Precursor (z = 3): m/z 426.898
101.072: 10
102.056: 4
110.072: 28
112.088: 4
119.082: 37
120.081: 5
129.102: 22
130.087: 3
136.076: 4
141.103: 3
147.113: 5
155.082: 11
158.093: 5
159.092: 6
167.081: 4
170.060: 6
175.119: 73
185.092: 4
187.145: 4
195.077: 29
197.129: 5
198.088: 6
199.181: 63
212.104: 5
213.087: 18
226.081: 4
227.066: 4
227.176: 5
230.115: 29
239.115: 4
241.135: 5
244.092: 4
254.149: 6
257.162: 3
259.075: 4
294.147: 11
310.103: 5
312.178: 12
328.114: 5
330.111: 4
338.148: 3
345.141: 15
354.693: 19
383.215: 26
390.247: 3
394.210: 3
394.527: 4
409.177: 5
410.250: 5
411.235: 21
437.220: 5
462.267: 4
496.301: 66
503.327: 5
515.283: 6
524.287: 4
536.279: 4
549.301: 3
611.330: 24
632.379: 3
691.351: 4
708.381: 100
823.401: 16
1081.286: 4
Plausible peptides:
1. IITQDPDLAHR, probability 99%
Calculated mass: 1277.6728 Da
Backbone bonds with an ion: 8 of 10
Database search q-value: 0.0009
Species: Neurospora crassa
Order taken from the database: T3-Q4
Matched peaks: immonium Q (101.07) | immonium H (110.07) | immonium R-NH3 (112.09) | y1-NH3 (158.09) | y1 (175.12) | internal DP-CO (185.09) | a2 (199.18) | internal TQ-H2O (212.10) | internal DP (213.09) | b2 (227.18) | internal TQ (230.12) | internal QD (244.09) | y2 (312.18) | internal DPD (328.11) | internal TQD (345.14) | y6 2+ (354.69) | y3 (383.22) | y4 (496.30) | y5 (611.33) | y6-NH3 (691.35) | y6 (708.38) | y7 (823.40)

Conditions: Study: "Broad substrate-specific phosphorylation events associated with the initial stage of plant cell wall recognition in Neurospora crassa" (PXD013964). Species: Neurospora crassa. Sample conditions: strain: FGSC 2489; genotype: wild type; medium: Vogel's salts, pre-grown on 2% sucrose; treatment: D-xylose; dose: 2 mM; time: 2 minute. Digest: trypsin. Measurements were performed with Q Exactive as the instrument.